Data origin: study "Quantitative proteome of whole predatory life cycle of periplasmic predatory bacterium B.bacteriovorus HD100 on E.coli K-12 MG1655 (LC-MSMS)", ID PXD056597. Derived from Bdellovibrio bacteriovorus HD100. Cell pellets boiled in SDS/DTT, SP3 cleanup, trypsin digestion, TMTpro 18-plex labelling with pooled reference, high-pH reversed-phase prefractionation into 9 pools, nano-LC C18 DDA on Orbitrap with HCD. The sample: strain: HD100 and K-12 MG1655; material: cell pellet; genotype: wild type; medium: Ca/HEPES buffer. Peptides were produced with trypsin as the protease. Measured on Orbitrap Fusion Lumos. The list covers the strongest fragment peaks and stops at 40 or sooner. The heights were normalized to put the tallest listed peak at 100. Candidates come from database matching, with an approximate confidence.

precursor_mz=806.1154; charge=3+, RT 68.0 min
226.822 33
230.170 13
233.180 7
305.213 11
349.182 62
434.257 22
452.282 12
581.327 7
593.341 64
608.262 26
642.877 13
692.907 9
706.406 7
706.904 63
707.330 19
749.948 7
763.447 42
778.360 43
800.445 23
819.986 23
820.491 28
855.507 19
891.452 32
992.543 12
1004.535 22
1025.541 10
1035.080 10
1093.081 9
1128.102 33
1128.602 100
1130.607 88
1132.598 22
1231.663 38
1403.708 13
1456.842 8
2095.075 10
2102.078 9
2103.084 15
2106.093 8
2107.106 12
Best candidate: (+304.21)-EFK(+304.21)GDVQLIAVSGDSSR [secure, 99%]
Chemical formula: C93[13C]14H176N24[15N]4O34
Error: -0.5 ppm
Share of listed intensity explained: 55%
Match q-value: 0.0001
Protein: Thiol:disulfide interchange protein tlpA (resA, Q6MJ38)
Organism: Bdellovibrio bacteriovorus
Order taken from the database: G4-D5, S12-D14, S15-R17
Peaks accounted for:
226.822 33 unknown
230.170 13 unknown
233.180 7 unknown
305.213 11 tag ion
349.182 62 y3
434.257 22 b1
452.282 12 unknown
581.327 7 b2
593.341 64 b5²⁺
608.262 26 y6
642.877 13 b6²⁺
692.907 9 unknown
706.406 7 unknown
706.904 63 b7²⁺
707.330 19 y7
749.948 7 unknown
763.447 42 b8²⁺
778.360 43 unknown
800.445 23 p-NH3³⁺
819.986 23 b9²⁺
820.491 28 b9²⁺ iso1
855.507 19 b10²⁺
891.452 32 y9
992.543 12 unknown
1004.535 22 y10
1025.541 10 unknown
1035.080 10 unknown
1093.081 9 unknown
1128.102 33 unknown
1128.602 100 unknown
1130.607 88 unknown
1132.598 22 y11
1231.663 38 y12
1403.708 13 y14
1456.842 8 unknown
2095.075 10 unknown
2102.078 9 unknown
2103.084 15 unknown
2106.093 8 unknown
2107.106 12 unknown